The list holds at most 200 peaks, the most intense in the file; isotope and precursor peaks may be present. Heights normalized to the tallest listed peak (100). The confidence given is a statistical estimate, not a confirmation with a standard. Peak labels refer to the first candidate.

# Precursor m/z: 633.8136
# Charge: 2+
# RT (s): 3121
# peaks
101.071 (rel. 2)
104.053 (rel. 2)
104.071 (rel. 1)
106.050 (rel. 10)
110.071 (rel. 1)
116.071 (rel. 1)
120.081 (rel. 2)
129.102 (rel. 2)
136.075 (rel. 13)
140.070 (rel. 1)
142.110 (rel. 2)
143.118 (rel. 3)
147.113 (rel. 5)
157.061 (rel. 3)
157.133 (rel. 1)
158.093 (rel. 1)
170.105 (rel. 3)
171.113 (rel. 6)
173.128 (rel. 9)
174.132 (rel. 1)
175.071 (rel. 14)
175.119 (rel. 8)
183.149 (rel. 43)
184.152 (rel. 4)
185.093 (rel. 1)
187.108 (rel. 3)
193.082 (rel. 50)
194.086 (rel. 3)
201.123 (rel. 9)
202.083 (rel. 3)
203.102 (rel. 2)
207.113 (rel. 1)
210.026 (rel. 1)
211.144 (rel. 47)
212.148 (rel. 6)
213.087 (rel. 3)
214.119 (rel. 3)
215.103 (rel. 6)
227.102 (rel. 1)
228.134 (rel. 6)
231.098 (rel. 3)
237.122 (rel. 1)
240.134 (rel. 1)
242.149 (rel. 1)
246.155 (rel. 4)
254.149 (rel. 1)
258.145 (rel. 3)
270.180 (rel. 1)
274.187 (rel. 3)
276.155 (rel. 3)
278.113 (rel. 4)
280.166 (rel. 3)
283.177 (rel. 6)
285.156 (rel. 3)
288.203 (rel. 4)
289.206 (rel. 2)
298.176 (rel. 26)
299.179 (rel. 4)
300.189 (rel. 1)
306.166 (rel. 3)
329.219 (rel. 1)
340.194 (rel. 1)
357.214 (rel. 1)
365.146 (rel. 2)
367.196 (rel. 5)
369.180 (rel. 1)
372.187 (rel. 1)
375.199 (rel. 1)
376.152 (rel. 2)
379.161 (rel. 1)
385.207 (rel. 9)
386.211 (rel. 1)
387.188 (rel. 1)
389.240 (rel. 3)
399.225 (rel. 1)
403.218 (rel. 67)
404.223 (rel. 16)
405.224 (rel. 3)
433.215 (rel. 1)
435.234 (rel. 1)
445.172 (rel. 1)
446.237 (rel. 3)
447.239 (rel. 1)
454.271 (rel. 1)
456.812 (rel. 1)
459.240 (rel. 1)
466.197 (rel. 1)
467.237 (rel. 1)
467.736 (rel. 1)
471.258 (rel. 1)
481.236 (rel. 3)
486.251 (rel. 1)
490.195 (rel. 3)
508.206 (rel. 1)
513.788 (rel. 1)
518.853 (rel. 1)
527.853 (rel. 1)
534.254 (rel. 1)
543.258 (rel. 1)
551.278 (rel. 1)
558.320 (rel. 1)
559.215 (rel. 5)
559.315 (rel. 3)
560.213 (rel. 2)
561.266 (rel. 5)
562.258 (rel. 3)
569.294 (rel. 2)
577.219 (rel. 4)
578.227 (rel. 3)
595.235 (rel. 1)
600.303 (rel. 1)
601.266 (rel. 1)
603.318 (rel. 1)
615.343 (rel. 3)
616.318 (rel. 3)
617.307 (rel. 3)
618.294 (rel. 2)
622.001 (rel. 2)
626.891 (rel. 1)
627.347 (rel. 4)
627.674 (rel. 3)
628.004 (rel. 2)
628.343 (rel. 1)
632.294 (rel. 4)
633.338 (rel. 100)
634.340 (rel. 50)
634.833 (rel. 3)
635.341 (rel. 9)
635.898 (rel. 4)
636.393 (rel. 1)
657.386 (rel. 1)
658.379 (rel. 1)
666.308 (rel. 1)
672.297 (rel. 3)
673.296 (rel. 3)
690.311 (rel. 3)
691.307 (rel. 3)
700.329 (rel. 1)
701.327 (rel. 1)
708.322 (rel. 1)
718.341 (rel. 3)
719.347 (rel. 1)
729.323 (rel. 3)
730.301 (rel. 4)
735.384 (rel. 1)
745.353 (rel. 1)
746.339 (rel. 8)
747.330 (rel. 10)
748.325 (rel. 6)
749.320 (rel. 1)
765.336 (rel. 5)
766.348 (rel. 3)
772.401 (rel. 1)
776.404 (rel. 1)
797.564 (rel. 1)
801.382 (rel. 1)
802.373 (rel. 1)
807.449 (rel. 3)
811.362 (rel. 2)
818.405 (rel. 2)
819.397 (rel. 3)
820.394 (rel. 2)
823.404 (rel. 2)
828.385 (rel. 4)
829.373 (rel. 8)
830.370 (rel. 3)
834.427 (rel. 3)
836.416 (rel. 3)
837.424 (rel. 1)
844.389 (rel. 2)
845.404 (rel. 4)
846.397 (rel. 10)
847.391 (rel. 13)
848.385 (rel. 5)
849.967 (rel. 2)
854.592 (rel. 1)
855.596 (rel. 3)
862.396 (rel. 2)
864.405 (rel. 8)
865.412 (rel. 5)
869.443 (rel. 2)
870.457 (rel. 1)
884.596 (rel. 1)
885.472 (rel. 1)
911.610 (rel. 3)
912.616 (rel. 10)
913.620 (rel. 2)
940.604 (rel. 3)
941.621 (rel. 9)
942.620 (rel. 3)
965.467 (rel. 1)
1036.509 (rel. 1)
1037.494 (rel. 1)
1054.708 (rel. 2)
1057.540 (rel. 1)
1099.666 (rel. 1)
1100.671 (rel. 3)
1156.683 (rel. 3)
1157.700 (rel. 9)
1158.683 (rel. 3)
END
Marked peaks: 106.050 -> y1, 136.075 -> imm. Y, 175.071 -> y2-H2O, 193.082 -> y2, 194.086 -> y2 iso1, 203.102 -> a2, 213.087 -> b2-H2O, 231.098 -> b2, 240.134 -> int SLG-H2O, 254.149 -> int GVP, 258.145 -> int SLG, 270.180 -> int LGV, 280.166 -> int PIS-H2O, 298.176 -> int PIS, 299.179 -> int PIS iso1, 306.166 -> y3, 357.214 -> int SLGV, 365.146 -> int YNS, 372.187 -> int NSLG, 376.152 -> b3-H2O, 379.161 -> int TYN, 385.207 -> y4-H2O, 386.211 -> y4-H2O iso1, 403.218 -> y4, 404.223 -> y4 iso1, 405.224 -> y4 iso2, 466.197 -> int TYNS, 490.195 -> b4-H2O, 508.206 -> b4, 559.315 -> y6, 577.219 -> b5-H2O, 578.227 -> b5-H2O iso1, 595.235 -> b5, 690.311 -> b6-H2O, 708.322 -> b6, 747.330 -> b7-H2O, 765.336 -> b7, 836.416 -> a8, 837.424 -> a8 iso1, 846.397 -> b8-H2O, 847.391 -> b8-NH3, 864.405 -> b8, 865.412 -> b8 iso1
What it could be:
  ETYNSLGVPISS | 99%
PTMs: none
Molecular formula: C55H87N13O21
Intensity explained: 33%
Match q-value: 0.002
Organism: Synechocystis sp.
Precursor neutral mass: 1265.613 Da

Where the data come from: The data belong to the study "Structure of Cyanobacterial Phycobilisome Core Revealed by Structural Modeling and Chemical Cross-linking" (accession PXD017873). Biological source: Synechocystis sp. PCC 6803 substr. GT-S. Experimental condition: treatment: BS3 chemical cross-linking. The digestion used trypsin. Data acquired on Q Exactive HF.